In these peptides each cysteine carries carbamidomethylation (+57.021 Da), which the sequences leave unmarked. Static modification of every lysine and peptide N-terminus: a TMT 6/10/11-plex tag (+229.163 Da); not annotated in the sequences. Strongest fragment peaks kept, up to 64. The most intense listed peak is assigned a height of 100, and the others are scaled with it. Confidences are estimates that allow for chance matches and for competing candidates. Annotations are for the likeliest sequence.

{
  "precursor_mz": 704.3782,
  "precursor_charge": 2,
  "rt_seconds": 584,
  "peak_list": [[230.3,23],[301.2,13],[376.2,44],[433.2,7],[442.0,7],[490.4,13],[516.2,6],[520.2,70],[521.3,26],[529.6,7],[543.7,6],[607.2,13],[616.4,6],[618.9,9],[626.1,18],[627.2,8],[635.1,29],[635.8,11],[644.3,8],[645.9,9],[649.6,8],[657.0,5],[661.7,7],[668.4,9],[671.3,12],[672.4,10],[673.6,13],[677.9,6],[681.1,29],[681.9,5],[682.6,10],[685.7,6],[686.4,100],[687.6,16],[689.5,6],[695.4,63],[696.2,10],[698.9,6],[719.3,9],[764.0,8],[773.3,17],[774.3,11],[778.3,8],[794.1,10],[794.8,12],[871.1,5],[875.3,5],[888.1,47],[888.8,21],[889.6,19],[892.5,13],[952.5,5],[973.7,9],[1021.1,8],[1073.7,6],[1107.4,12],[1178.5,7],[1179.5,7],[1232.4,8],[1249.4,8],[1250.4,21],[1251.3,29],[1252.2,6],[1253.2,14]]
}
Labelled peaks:
- b1, 301.2
- y1, 376.2
- y2, 433.2
- b3, 516.2
- y3, 520.2
- y3 isotope, 521.3
- b4-H2O, 626.1
- y4, 635.1
- b4, 644.3
- precursor-H2O++, 695.4
- b5, 773.3
- y6-NH3, 875.3
- b6, 888.1
- y6, 892.5
- y8, 1107.4
Best candidate: ASQQEDSGK, 99%
Modified residues: only the fixed ones | Chemical formula: C52[13C]8H100N14[15N]2O22 | Calculated mass: 1406.7407 Da | Precursor mass error: +0.8 ppm | Bond coverage: 7 of 8 | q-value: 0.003 | Protein match: V-set and transmembrane domain-containing protein 2-like protein (Vstm2l, Q6PDS0) | Precursor neutral mass: 1406.742 Da | Residues whose order the peaks leave open: S2-Q3

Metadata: The study's record names Homo sapiens and Mus musculus. Experimental condition: material: hippocampus; tmt channels: Ubqln2 knockout and wild type littermates mixed; method: TMT10-plex SPS-MS3, Orbitrap Fusion; fraction: 8. Digest: trypsin. Fragmentation was done with CID. Fragments were measured at unit resolution, so match them within 0.5 m/z.